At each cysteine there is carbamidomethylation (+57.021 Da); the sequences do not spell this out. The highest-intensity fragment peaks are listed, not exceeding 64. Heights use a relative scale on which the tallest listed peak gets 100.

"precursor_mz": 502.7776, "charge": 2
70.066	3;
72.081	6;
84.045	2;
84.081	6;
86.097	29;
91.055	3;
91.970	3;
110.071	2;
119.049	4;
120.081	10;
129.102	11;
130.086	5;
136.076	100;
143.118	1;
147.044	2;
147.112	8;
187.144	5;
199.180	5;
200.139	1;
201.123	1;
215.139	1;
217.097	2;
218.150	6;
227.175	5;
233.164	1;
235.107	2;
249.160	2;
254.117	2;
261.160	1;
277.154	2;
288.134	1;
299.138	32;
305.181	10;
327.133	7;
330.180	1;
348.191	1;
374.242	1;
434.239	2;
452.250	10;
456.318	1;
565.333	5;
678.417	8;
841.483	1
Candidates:
* YYLIFSAK (prob. 99%)
Elemental formula: C51H73N9O12
Mass error: +2.8 ppm
Share of listed intensity explained: 89%
Cleavages seen: 7 of 7
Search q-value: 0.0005
Order taken from the database: none
Identified fragments:
ion	m/z
y1	147.112
y2	218.150
y3	305.181
y4	452.250
y5	565.333
y6	678.417
y7	841.483
b2	327.133
y1-H2O	129.102
y1-NH3	130.086
y2-H2O	200.139
y2-NH3	201.123
y4-H2O	434.239
a2	299.138
int LI-CO	199.180
int FS-H2O	217.097
int LI	227.175
int IF-CO	233.164
int FS	235.107
int YL-CO	249.160
int IF	261.160
int YL	277.154
int IFS-H2O	330.180
int IFS	348.191
int LIF	374.242
Imm-K-NH3	84.081
Imm-L/I	86.097
Imm-F	120.081
Imm-Y	136.076

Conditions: Enzyme used for proteolysis: trypsin. Mass spectrometer Q Exactive, fragmentation HCD.